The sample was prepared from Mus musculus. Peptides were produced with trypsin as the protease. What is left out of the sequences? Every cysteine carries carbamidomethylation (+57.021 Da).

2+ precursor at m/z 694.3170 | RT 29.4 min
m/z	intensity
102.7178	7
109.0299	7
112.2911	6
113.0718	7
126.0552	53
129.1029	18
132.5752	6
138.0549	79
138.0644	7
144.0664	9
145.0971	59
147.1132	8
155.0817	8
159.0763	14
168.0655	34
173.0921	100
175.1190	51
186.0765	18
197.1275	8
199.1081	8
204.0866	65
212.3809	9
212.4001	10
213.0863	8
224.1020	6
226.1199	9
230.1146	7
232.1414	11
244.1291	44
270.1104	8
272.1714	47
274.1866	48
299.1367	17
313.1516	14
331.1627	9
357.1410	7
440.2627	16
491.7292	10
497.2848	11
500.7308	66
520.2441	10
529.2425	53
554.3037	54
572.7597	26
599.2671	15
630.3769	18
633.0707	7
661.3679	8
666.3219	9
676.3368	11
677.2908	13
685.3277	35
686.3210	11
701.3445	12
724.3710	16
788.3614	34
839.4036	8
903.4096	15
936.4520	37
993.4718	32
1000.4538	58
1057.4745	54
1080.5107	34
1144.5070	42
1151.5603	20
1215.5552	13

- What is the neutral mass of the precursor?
  Multiplying (m/z − 1.00728) by 2 gives a neutral mass of 1386.619 Da.

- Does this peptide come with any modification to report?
  The answer is yes: oxidation on M9.

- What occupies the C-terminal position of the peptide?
  R (arginine).

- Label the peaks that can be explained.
  145.0971 (a2); 155.0817 (b2-H2O); 159.0763 (internal AS); 173.0921 (b2); 175.1190 (y1); 213.0863 (internal PD); 226.1199 (b3-H2O); 230.1146 (internal AAS); 244.1291 (b3); 270.1104 (internal GPD); 272.1714 (y2); 313.1516 (b4-H2O); 331.1627 (b4); 357.1410 (internal SGPD); 440.2627 (y4); 491.7292 (y10-H2O(2+)); 497.2848 (y5); 500.7308 (y10(2+)); 520.2441 (y11-H2O(2+)); 529.2425 (y11(2+)); 554.3037 (y6); 572.7597 (y12(2+)); 599.2671 (y13-H2O(2+)); 701.3445 (y7); 724.3710 (y8-CH4SO); 839.4036 (y9-CH4SO); 903.4096 (y9); 936.4520 (y10-CH4SO); 993.4718 (y11-CH4SO); 1000.4538 (y10); 1057.4745 (y11); 1080.5107 (y12-CH4SO); 1144.5070 (y12); 1215.5552 (y13)

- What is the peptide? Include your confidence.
  TAASGPDSM[+15.9949]GGPAPR
Match confidence: 99%
Next best: none close

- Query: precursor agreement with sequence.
  The mass error is -0.2 ppm, as the calculated m/z is 694.3172.